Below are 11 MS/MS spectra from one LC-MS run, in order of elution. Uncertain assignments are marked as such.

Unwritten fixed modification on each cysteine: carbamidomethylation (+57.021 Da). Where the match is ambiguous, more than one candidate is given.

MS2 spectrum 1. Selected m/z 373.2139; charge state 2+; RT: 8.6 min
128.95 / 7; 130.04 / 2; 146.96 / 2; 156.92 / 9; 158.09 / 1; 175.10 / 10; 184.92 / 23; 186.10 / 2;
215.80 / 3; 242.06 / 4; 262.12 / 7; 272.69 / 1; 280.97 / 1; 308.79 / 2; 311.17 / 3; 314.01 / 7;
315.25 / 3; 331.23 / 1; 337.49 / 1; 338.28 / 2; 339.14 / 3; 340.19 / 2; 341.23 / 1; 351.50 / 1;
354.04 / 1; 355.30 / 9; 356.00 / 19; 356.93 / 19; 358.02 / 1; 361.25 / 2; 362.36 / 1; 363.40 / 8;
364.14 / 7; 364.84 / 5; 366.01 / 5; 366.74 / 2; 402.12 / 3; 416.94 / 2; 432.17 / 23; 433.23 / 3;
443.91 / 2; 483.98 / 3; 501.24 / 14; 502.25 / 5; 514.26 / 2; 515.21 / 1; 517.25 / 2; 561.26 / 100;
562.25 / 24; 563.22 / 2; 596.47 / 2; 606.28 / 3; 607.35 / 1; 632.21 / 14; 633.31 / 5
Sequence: IAEGLSR (favoured)
Fragment matches: [(156.92, "a2+ or y1-H2O+"), (175.10, "y1+"), (184.92, "b2+"), (262.12, "y2+"), (314.01, "b3+"), (364.14, "precursor-H2O++"), (432.17, "y4+"), (433.23, "y4+ iso1"), (561.26, "y5+"), (562.25, "y5+ iso1"), (632.21, "y6+"), (633.31, "y6+ iso1")]

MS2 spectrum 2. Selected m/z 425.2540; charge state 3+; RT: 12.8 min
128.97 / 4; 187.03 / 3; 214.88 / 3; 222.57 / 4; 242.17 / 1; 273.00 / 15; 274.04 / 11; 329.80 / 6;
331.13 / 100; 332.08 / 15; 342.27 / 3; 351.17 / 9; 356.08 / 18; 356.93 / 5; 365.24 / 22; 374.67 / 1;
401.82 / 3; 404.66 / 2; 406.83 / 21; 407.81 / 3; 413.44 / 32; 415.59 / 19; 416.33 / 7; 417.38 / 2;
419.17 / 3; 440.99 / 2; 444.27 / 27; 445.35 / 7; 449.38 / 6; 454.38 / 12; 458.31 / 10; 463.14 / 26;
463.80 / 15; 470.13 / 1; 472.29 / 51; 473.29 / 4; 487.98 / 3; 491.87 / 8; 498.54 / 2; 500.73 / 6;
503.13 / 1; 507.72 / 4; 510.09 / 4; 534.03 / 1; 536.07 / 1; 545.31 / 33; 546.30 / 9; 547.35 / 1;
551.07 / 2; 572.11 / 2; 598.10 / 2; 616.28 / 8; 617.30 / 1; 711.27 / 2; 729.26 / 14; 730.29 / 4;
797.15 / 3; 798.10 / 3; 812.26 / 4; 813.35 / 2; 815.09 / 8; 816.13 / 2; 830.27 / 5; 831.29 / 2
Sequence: IKDTGTITLGVR (secure)
Fragment matches: [(222.57, "y4++"), (242.17, "b2+"), (329.80, "y6++"), (331.13, "y3+"), (356.08, "b7-H2O++"), (365.24, "b7++"), (406.83, "b8-H2O++"), (415.59, "b8++"), (444.27, "y4+"), (445.35, "y4+ iso1"), (458.31, "b4+"), (463.14, "b9-H2O++"), (472.29, "b9++"), (500.73, "b10++"), (545.31, "y5+"), (546.30, "y5+ iso1"), (616.28, "b6+"), (617.30, "b6+ iso1"), (729.26, "b7+"), (730.29, "b7+ iso1")]

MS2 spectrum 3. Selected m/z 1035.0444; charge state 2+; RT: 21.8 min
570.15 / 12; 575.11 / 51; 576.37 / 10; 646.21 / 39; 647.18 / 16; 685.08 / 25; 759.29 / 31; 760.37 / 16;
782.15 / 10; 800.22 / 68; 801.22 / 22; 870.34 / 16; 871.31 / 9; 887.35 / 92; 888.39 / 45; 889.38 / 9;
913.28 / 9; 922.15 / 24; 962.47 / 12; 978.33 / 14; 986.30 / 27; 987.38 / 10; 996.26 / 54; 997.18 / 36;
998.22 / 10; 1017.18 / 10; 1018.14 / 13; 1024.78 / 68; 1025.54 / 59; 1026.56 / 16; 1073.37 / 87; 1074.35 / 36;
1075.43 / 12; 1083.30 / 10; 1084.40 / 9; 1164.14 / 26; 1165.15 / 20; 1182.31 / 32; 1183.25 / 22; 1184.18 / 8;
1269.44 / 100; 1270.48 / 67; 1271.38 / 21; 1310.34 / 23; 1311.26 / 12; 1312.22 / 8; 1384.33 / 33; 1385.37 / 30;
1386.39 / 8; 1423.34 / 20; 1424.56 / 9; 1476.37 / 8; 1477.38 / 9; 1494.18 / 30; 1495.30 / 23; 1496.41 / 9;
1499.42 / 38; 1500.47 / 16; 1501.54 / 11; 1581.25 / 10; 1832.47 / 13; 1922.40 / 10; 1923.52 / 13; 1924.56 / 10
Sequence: LLEDVDDPVSVQLASNQVK (secure)
Fragment matches: [(570.15, "b5+"), (575.11, "y5+"), (646.21, "y6+"), (647.18, "y6+ iso1"), (685.08, "b6+"), (759.29, "y7+"), (760.37, "y7+ iso1"), (782.15, "b7-H2O+"), (800.22, "b7+"), (801.22, "b7+ iso1"), (887.35, "y8+"), (888.39, "y8+ iso1"), (978.33, "b9-H2O+ or y18++"), (986.30, "y9+"), (987.38, "y9+ iso1"), (996.26, "b9+"), (997.18, "b9+ iso1"), (1073.37, "y10+"), (1074.35, "y10+ iso1"), (1083.30, "b10+"), (1084.40, "b10+ iso1"), (1182.31, "b11+"), (1183.25, "b11+ iso1"), (1269.44, "y12+"), (1270.48, "y12+ iso1"), (1310.34, "b12+"), (1311.26, "b12+ iso1"), (1384.33, "y13+"), (1385.37, "y13+ iso1"), (1423.34, "b13+"), (1477.38, "b14-NH3+"), (1499.42, "y14+"), (1500.47, "y14+ iso1")]

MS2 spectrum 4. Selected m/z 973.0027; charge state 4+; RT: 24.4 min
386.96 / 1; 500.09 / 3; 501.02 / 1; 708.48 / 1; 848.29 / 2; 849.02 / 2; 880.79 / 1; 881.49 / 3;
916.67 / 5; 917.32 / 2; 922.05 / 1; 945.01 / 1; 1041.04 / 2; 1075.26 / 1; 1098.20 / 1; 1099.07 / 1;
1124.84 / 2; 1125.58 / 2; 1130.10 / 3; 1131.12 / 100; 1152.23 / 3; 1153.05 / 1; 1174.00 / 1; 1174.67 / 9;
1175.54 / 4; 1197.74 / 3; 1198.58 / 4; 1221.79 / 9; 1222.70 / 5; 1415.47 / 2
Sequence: ILAAMPATNYNGVIGNIAFDDKGDLKQGSITLYNYK (uncertain)
Fragment matches: [(500.09, "b5+"), (501.02, "b5+ iso1"), (1221.79, "y34+++ or y22-H2O++")]

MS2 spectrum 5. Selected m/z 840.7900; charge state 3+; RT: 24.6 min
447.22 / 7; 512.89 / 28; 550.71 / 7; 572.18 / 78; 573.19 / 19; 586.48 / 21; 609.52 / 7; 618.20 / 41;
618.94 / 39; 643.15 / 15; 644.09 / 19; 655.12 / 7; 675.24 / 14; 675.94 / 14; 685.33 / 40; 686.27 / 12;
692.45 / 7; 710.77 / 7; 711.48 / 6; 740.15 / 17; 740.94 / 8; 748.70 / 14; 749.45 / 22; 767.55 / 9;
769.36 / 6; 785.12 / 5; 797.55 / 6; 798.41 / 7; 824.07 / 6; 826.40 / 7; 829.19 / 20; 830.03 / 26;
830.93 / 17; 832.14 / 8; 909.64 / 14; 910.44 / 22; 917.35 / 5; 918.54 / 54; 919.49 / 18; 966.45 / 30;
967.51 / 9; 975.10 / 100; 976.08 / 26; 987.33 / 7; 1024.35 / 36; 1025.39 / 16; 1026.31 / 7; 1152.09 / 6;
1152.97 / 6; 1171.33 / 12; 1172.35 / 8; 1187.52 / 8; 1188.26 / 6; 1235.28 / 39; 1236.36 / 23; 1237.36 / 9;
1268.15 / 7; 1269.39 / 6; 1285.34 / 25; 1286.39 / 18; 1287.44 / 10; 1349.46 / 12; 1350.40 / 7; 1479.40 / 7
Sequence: MADKPIIFALANPNPEILPEQAK (secure)
Fragment matches: [(512.89, "y9++"), (550.71, "b10++"), (572.18, "y5+"), (573.19, "y5+ iso1"), (586.48, "b11++"), (618.20, "y11++"), (643.15, "b12++"), (675.24, "y12++"), (685.33, "y6+"), (686.27, "y6+ iso1"), (710.77, "y13++"), (748.70, "b14++"), (767.55, "y14++ or y21-H2O+++"), (769.36, "b7+"), (798.41, "y7+"), (918.54, "b17++"), (966.45, "b18-NH3++ or b18-H2O++"), (975.10, "b18++"), (987.33, "b9+"), (1024.35, "y9+"), (1025.39, "y9+ iso1"), (1152.09, "b21++"), (1171.33, "b11+"), (1172.35, "b11+ iso1"), (1187.52, "b22++"), (1235.28, "y11+"), (1236.36, "y11+ iso1"), (1285.34, "b12+"), (1286.39, "b12+ iso1"), (1349.46, "y12+"), (1350.40, "y12+ iso1")]

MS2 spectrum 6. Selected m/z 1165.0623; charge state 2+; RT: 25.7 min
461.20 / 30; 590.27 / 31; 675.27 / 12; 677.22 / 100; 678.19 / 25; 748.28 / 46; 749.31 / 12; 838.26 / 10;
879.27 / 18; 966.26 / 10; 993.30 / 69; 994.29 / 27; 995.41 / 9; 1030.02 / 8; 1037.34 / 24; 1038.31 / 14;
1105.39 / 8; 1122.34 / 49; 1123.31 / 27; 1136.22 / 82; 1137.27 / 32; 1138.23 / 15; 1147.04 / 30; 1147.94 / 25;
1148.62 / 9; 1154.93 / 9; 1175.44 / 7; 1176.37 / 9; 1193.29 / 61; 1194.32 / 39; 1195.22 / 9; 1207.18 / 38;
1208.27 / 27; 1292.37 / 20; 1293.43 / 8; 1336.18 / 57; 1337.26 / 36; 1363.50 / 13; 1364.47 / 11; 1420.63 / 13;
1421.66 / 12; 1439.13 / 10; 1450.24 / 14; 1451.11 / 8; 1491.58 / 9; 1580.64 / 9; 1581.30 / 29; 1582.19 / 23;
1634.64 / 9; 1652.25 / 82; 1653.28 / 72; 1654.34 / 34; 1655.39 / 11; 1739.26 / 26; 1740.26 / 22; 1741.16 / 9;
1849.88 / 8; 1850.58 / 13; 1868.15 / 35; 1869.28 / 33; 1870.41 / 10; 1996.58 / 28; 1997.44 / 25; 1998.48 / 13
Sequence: YVEALVYQAVAENMASEQSAR (secure)
Fragment matches: [(461.20, "y4+"), (590.27, "y5+"), (675.27, "b6+"), (677.22, "y6+"), (678.19, "y6+ iso1"), (748.28, "y7+"), (749.31, "y7+ iso1"), (838.26, "b7+"), (879.27, "y8+"), (966.26, "b8+"), (993.30, "y9+"), (994.29, "y9+ iso1"), (1037.34, "b9+"), (1038.31, "b9+ iso1"), (1105.39, "y10-NH3+"), (1122.34, "y10+"), (1123.31, "y10+ iso1"), (1136.22, "b10+"), (1137.27, "b10+ iso1"), (1175.44, "y11-H2O+"), (1176.37, "y11-NH3+"), (1193.29, "y11+"), (1194.32, "y11+ iso1"), (1292.37, "y12+"), (1293.43, "y12+ iso1"), (1363.50, "y13+"), (1364.47, "y13+ iso1"), (1491.58, "y14+"), (1634.64, "b15-H2O+"), (1850.58, "b17-H2O+"), (1996.58, "b18+"), (1997.44, "b18+ iso1")]

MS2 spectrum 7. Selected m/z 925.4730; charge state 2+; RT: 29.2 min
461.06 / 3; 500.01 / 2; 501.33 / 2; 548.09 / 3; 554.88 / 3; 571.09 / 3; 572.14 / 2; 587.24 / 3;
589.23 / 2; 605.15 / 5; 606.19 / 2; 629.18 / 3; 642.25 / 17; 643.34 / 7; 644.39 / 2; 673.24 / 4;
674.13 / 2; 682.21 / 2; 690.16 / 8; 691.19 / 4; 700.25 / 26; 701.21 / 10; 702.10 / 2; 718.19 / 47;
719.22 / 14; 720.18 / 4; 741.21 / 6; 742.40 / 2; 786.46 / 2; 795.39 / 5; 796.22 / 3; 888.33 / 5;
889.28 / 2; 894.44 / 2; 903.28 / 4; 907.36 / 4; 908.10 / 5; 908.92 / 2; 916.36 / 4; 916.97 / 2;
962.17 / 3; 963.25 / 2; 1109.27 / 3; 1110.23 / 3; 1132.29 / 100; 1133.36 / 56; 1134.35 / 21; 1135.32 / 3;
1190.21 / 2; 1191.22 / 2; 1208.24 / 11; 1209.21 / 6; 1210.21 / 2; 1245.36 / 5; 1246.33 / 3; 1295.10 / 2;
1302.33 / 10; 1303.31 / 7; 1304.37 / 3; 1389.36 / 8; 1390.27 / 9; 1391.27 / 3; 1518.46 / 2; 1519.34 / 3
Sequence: LFAESGLPFFVSSSFSK (secure)
Fragment matches: [(461.06, "b4+"), (548.09, "b5+"), (554.88, "y5+"), (587.24, "b6-H2O+"), (605.15, "b6+"), (606.19, "b6+ iso1"), (642.25, "y6+"), (643.34, "y6+ iso1"), (690.16, "a7+"), (700.25, "b7-H2O+"), (701.21, "b7-H2O+ iso1"), (718.19, "b7+"), (719.22, "b7+ iso1"), (741.21, "y7+"), (742.40, "y7+ iso1"), (795.39, "y15++"), (888.33, "y8+"), (889.28, "y8+ iso1"), (916.36, "precursor-H2O++"), (962.17, "b9+"), (963.25, "b9+ iso1"), (1109.27, "b10+"), (1110.23, "b10+ iso1"), (1132.29, "y10+"), (1133.36, "y10+ iso1"), (1208.24, "b11+"), (1209.21, "b11+ iso1"), (1245.36, "y11+"), (1246.33, "y11+ iso1"), (1302.33, "y12+"), (1303.31, "y12+ iso1"), (1389.36, "y13+")]

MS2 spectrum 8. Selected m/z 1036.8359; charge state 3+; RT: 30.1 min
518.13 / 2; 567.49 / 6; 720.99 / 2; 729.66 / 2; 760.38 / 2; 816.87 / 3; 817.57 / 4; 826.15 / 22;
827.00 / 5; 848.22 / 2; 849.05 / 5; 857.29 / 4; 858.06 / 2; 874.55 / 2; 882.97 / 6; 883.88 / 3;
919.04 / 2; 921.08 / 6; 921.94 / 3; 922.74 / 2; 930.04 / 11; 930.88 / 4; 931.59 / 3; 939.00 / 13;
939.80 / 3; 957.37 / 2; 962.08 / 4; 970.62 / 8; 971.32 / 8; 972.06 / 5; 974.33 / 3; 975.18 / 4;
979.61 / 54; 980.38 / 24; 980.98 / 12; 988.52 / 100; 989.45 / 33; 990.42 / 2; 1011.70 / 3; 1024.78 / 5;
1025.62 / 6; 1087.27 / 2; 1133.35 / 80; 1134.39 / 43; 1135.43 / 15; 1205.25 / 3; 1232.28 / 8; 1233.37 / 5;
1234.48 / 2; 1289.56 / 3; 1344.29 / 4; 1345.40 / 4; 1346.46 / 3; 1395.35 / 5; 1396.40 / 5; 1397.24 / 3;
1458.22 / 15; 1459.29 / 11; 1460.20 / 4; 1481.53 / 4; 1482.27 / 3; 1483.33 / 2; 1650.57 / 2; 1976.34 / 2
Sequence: DKGSGANGGDLDWANPGTYVPEFSAALTGLK (probable)
Fragment matches: [(729.66, "b15++"), (826.15, "y16++"), (848.22, "b18-H2O++"), (857.29, "b18++"), (882.97, "y17++"), (930.04, "b19-NH3++ or b19-H2O++"), (939.00, "b19++"), (972.06, "b11+"), (979.61, "b20-H2O++ or b20-NH3++"), (988.52, "b20++"), (1087.27, "b12+"), (1133.35, "y11+"), (1134.39, "y11+ iso1"), (1232.28, "y12+"), (1233.37, "y12+ iso1"), (1289.56, "b26++"), (1344.29, "b14+"), (1458.22, "b15+"), (1459.29, "b15+ iso1"), (1481.53, "b30++"), (1650.57, "y16+")]

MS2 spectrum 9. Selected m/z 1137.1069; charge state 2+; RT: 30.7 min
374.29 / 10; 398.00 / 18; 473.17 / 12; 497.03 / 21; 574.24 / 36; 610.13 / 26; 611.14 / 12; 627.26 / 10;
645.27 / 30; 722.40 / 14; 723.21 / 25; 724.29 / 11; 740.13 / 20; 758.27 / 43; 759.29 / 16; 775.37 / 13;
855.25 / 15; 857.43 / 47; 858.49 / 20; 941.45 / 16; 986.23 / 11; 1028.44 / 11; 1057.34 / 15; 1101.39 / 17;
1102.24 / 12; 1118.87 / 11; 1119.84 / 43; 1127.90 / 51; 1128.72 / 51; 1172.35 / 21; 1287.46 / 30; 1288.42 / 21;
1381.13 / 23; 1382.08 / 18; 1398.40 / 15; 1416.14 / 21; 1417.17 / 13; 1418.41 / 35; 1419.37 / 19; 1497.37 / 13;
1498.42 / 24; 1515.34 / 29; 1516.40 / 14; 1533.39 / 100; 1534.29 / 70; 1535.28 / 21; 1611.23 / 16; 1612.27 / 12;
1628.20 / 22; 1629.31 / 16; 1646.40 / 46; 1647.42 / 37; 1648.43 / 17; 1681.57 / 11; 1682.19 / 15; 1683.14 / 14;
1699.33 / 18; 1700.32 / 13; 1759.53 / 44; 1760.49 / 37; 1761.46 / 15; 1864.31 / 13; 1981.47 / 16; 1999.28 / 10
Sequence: QASGAVLLDMDDTVVLATVVGAK (secure)
Fragment matches: [(398.00, "b5-NH3+"), (473.17, "y5+"), (497.03, "b6-NH3+"), (574.24, "y6+"), (610.13, "b7-NH3+"), (611.14, "b7-NH3+ iso1"), (627.26, "b7+ or y7-H2O+"), (645.27, "y7+"), (723.21, "b8-NH3+"), (724.29, "b8-NH3+ iso1"), (740.13, "b8+"), (758.27, "y8+"), (759.29, "y8+ iso1"), (855.25, "b9+"), (857.43, "y9+"), (858.49, "y9+ iso1"), (986.23, "b10+"), (1057.34, "y11+"), (1101.39, "b11+"), (1102.24, "b11+ iso1"), (1127.90, "precursor-H2O++"), (1172.35, "y12+"), (1287.46, "y13+"), (1288.42, "y13+ iso1"), (1398.40, "b14-H2O+"), (1418.41, "y14+"), (1419.37, "y14+ iso1"), (1497.37, "b15-H2O+"), (1498.42, "b15-NH3+"), (1515.34, "b15+"), (1516.40, "b15+ iso1"), (1533.39, "y15+"), (1534.29, "y15+ iso1"), (1646.40, "y16+"), (1647.42, "y16+ iso1"), (1681.57, "b17-H2O+"), (1759.53, "y17+"), (1760.49, "y17+ iso1")]

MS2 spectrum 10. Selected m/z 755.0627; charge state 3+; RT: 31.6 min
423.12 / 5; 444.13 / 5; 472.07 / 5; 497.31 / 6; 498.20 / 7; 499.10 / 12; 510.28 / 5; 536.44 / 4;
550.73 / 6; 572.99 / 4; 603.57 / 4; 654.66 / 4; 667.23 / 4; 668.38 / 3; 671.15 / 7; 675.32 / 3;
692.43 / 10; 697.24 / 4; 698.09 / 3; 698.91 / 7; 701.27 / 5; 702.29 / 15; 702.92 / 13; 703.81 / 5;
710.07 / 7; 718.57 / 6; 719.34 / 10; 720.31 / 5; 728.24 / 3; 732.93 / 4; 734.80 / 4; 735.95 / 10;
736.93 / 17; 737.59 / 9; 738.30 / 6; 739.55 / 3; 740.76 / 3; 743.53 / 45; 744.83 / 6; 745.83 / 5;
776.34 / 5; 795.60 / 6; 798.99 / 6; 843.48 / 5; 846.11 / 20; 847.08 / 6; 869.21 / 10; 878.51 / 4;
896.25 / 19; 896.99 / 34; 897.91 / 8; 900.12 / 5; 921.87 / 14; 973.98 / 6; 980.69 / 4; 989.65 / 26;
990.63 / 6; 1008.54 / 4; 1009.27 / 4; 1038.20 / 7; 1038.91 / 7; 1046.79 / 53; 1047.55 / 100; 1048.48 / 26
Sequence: AVDWTTALEYVANGLNEIKR (favoured)
Fragment matches: [(737.59, "b14-H2O++"), (846.11, "y15++"), (896.25, "y16++"), (989.65, "y17++"), (1046.79, "y18++")]

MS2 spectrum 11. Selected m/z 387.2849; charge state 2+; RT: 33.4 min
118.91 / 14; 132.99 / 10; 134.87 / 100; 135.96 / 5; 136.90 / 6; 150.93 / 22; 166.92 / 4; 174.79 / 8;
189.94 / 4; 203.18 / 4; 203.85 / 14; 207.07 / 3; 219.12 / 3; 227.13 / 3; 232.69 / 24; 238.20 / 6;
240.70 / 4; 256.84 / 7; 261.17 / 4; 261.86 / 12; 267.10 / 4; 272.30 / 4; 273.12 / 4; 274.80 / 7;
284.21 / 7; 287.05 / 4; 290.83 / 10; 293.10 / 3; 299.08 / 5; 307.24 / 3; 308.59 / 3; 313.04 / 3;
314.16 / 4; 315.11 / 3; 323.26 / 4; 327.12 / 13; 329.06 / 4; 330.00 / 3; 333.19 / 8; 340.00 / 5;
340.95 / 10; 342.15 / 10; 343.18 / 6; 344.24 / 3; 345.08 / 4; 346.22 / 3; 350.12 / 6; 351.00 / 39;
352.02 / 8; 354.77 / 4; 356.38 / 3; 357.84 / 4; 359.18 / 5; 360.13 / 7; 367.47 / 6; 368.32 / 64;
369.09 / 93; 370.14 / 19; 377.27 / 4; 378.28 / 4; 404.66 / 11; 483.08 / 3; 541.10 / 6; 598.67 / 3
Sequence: no confident match

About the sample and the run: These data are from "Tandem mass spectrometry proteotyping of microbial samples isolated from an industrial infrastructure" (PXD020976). Microbial isolates from water of two industrial radionuclide storage pools were cultured and identified by tandem mass spectrometry proteotyping (phylopeptidomics). Each isolate proteome was analysed to determine its taxonomy, with no experimental comparison between conditions. Enzymatic digestion was performed using trypsin. Run on LTQ Orbitrap. Fragments were measured at unit resolution, so match them within 0.5 m/z.